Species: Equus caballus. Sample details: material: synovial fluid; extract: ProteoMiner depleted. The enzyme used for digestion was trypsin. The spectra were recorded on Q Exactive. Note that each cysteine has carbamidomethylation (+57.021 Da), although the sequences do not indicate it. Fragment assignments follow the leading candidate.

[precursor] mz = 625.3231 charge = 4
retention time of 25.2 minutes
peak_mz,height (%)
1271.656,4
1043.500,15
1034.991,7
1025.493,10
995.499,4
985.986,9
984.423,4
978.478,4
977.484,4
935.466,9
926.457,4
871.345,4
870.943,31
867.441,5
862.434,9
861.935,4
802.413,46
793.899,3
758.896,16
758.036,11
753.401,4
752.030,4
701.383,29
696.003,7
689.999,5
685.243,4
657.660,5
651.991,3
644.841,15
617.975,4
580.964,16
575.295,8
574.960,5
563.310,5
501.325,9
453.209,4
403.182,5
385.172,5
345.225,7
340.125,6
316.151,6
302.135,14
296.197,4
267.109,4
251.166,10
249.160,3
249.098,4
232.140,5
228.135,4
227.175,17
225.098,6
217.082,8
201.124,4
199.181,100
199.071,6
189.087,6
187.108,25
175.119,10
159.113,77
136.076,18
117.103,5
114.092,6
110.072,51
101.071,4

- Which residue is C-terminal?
  Arginine, R.

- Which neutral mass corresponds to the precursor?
  M = (m/z − 1.00728) × 4 = 2497.263 Da.

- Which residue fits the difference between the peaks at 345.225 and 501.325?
  That is a gap of 156.100, so it matches arginine (R) (residue mass 156.101).

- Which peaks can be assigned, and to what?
  a2 199.18
int. SV-CO 159.11
imm(H) 110.07
y14 2+ 802.41
y15 2+ 870.94
y12 2+ 701.38
int. SV 187.11
imm(Y) 136.08
b2 227.18
y13 2+ 758.90
y15 3+ 580.96
y18 2+ 1043.50
y11 2+ 644.84
int. SVD 302.14
y20 3+ 758.04
y1 175.12
y4 2+ 251.17
y4 501.33
y15-NH3 2+ 862.43
y16 2+ 935.47
y17 2+ 985.99
int. DT 217.08
y3 345.23
y18 3+ 696.00
y18-NH3 2+ 1034.99
int. VDT 316.15
int. HSD 340.13
int. DT-CO 189.09
int. HS 225.10
int. DT-H2O 199.07
y8-NH3 867.44
y2 232.14
y10 2+ 563.31
y17 3+ 657.66
int. SVDT 403.18
int. EH 267.11
int. IS 201.12
imm(Q) 101.07
y7-NH3 753.40
y9-NH3 995.50
y16-H2O 2+ 926.46
int. EH-H2O 249.10
y15-H2O 2+ 861.94
int. HSDI 453.21
y11-NH3 1271.66
b3-H2O 296.20
y14-NH3 2+ 793.90

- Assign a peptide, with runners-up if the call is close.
  LISVDTEHSDIYLQNGPDRIGR
Conf.: 99%

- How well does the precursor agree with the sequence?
  That is an error of +2.9 ppm, since the calculated m/z is 625.3213.

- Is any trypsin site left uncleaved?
  Missed sites: 1, after R19.

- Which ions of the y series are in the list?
  y1, y2, y3, y4, y10, y11, y12, y13, y14, y15, y16, y17, y18 and y20.